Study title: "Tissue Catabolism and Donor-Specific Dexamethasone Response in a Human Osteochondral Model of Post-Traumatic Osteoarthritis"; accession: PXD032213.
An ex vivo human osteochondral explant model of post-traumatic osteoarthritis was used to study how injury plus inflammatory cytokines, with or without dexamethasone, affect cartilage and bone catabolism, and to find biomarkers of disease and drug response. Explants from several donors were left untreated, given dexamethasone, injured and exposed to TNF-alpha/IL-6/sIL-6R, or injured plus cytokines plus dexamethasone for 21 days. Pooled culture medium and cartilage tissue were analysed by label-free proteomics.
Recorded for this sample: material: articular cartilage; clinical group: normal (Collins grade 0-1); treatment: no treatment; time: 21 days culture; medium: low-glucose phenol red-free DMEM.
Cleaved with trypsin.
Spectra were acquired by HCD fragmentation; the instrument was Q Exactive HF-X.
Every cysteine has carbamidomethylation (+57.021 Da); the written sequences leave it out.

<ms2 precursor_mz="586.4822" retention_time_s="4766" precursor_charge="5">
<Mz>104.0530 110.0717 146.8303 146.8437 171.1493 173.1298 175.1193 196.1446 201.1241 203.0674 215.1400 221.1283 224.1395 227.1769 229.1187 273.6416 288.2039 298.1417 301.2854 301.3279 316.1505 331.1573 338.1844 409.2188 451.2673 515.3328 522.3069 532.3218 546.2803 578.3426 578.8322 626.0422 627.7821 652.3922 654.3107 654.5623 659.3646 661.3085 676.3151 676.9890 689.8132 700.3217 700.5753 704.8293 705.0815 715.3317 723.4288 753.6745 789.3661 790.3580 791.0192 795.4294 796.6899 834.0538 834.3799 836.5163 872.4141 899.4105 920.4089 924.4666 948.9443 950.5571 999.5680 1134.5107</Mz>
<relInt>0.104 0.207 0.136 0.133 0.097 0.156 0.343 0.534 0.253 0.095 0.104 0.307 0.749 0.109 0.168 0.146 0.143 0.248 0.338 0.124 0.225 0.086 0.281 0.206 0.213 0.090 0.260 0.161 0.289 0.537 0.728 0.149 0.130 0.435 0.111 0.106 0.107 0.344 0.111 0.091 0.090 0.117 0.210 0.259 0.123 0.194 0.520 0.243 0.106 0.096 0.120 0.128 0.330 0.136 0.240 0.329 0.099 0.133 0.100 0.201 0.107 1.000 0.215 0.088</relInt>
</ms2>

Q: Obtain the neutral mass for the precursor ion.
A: The expression (m/z − 1.00728) × 5 evaluates to 2927.375 Da.

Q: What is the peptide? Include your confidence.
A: IDSLLENDRQQTHMLDVMQDHFSR
Confidence in the match: 99%

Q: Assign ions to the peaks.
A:
| m/z | ion |
|---|---|
| 175.1193 | y_1 |
| 409.2188 | y_3 |
| 546.2803 | y_4 |
| 273.6416 | y_4(2+) |
| 661.3085 | y_5 |
| 331.1573 | y_5(2+) |
| 789.3661 | y_6 |
| 920.4089 | y_7 |
| 1134.5107 | y_9 |
| 689.8132 | y_11(2+) |
| 676.9890 | y_16(3+) |
| 715.3317 | y_17(3+) |
| 834.0538 | y_20(3+) |
| 229.1187 | b_2 |
| 316.1505 | b_3 |
| 298.1417 | b_3-18 |
| 201.1241 | a_2 |
| 104.0530 | imm. M |
| 110.0717 | imm. H |

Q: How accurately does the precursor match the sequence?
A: We calculate m/z 586.4804, so the error is +3.1 ppm.

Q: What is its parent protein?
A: Clusterin (CLU, P10909), residues 159 to 182.